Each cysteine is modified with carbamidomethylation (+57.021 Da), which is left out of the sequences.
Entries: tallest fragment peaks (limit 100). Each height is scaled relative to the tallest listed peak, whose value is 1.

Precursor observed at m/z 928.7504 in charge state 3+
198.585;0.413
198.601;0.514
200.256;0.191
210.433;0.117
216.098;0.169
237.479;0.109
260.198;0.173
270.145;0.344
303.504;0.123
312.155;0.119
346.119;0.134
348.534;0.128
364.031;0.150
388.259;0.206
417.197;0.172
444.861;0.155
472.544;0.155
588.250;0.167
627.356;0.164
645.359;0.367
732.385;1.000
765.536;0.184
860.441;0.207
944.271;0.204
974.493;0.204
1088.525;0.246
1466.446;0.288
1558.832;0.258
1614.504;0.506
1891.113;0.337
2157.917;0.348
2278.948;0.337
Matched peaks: [(260.198, "y2+ +LK"), (388.259, "y3+ +Q"), (645.359, "y5+ +EQ"), (732.385, "y6+ +S"), (860.441, "y7+ +Q"), (974.493, "y8+ +N"), (1088.525, "y9+ +N"), (417.197, "b4+"), (627.356, "y5-H2O+"), (270.145, "b3-H2O+"), (346.119, "internal-CAN")]
Rank 1: SSLECANVNTSAFSNNNNQSEQQLK
Chance of being right: 0.90
Modifications: only the fixed ones; Elemental formula: C111H178N36O46S; Theoretical neutral mass: 2783.2417 Da; Precursor mass error: -4.4 ppm; Explained intensity: 39%; Cleavages seen: 8 of 24; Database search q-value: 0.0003; From protein: Islet cell autoantigen, putative (A0A3Q0KL51); Residues: 482-506; Observed mass: 2783.229 Da; Order not shown by the fragments: S1-E4, C5-N16, E21-Q22, L24-K25

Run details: In terms of species, the sample is from Schistosoma mansoni. Sample details: material: esophageal fragment; time: adult, 45 days after mouse infection. Protein digestion was performed with trypsin.